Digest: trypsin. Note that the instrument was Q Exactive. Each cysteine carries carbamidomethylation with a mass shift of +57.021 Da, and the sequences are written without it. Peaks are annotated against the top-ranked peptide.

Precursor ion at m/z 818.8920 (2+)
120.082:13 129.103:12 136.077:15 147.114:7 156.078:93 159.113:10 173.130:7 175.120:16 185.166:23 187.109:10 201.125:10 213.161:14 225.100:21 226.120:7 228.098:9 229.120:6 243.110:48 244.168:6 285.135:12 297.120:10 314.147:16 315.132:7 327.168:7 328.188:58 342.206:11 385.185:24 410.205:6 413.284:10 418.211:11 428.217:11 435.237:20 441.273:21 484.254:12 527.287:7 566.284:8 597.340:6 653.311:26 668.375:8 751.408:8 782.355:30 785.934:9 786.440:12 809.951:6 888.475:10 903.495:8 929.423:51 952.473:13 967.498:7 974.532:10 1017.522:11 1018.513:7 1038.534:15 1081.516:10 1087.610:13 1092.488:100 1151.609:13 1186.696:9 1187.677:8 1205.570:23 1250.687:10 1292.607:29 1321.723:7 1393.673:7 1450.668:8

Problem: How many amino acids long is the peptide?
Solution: The peptide is 14 residues long.

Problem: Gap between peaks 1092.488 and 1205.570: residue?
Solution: The step is 113.082; leucine or isoleucine (L/I) has residue mass 113.084 and matches it.

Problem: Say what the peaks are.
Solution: 120.082 is F immonium | 136.077 is Y immonium | 159.113 is a2 | 175.120 is y1 | 187.109 is b2 | 226.120 is b3-18 | 327.168 is b4-18 | 418.211 is y3-17 | 435.237 is y3 | 527.287 is b6-18 | 566.284 is y4 | 653.311 is y5 | 782.355 is y6 | 929.423 is y7 | 1092.488 is y8 | 1205.570 is y9 | 1292.607 is y10 | 1450.668 is y12

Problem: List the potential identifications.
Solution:
  VSGTSIYFESMPYR	99%

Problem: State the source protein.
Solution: Serine hydroxymethyltransferase 3, chloroplastic (SHM3, Q94JQ3), residues 217 to 230 (not unique: other genes encoding it, 2).

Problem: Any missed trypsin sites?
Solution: No.

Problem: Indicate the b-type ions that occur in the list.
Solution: b2.

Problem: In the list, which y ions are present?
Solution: y1, y3, y4, y5, y6, y7, y8, y9, y10 and y12.